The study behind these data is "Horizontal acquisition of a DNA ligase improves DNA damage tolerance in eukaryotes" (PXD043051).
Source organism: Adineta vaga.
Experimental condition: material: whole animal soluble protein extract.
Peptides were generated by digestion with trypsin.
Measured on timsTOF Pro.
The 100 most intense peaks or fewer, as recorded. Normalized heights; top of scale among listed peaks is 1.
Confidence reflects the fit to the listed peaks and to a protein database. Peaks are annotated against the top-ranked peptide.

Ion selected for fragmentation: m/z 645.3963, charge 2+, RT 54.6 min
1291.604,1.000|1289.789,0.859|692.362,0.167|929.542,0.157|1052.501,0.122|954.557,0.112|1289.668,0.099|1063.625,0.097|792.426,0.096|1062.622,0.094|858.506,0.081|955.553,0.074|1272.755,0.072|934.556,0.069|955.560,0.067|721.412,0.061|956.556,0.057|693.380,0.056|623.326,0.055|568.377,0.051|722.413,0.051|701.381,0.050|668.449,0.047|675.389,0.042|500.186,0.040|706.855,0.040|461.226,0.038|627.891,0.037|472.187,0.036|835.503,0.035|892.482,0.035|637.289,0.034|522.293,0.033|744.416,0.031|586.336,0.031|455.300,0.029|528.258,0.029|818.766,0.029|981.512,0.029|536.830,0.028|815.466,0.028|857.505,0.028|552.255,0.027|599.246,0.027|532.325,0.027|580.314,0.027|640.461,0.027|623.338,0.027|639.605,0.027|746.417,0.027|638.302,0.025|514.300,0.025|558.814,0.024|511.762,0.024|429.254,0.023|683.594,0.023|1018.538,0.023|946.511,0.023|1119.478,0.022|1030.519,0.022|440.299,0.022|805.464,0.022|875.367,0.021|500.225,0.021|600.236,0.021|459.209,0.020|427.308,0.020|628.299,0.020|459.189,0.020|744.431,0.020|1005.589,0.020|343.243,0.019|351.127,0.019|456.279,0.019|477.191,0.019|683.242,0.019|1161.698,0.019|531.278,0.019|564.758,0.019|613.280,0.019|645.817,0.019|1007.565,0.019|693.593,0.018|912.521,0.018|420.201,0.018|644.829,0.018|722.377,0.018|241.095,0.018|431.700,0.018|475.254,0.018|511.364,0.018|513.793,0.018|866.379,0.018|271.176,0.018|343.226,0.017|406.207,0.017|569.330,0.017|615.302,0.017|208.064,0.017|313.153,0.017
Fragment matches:
623.34  y5
835.50  y7 +IV
934.56  y8 +V
1005.59  y9 +A
1062.62  y10 +G
1161.70  y11 +V
455.30  b5
568.38  b6 +I
929.54  b9 +VFD
343.23  y3-H2O
912.52  b9-NH3
456.28  b9-H2O(2+)
1063.63  y10 M+1
Best hit: KVGAVIVFDITK
P(correct): 90%
Molecular formula: C61H104N14O16 | Precursor mass error: +2.0 ppm | Measured neutral mass: 1288.778 Da | Residues whose order the peaks leave open: F8-D9, I10-K12